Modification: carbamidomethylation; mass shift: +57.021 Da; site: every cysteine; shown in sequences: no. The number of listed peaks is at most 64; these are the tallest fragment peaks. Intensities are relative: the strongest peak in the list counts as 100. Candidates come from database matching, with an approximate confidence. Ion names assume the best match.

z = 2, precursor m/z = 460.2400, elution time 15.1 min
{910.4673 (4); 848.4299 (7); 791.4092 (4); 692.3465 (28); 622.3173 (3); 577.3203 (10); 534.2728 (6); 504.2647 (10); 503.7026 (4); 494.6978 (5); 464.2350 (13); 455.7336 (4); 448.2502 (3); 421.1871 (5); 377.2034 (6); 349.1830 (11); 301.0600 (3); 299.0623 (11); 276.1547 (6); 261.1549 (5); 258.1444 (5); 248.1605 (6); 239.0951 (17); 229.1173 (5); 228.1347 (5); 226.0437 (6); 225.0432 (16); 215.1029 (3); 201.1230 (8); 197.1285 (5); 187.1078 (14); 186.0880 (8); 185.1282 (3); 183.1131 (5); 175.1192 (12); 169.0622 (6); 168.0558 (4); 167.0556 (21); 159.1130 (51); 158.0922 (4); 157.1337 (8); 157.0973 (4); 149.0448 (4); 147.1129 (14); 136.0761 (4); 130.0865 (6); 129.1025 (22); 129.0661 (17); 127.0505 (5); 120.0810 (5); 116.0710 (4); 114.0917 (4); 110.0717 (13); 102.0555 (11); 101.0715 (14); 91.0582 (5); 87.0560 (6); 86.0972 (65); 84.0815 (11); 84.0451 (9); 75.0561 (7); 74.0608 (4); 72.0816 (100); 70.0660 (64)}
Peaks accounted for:
147.1129,y1 +K
276.1547,y2 +E
377.2034,y3 +T
464.2350,y4 +S
577.3203,y5 +I
692.3465,y6 +D
791.4092,y7 +V
848.4299,y8 +G
129.0661,b2 +AG
228.1347,b3 +V
129.1025,y1-H2O
130.0865,y1-NH3
258.1444,y2-H2O
101.0715,a2
72.0816,immonium V
74.0608,immonium T
84.0451,immonium E-H2O
84.0815,immonium K-NH3
86.0972,immonium L/I
102.0555,immonium E
Ranked matches:
#1 AGVDISTEK 0.99
Molecular formula: C38H66N10O16; Matched intensity: 47%; Bonds covered: 8 of 8; Neutral mass: 918.465 Da

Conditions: Proteins were proteolysed with trypsin. Fragmentation technique: HCD.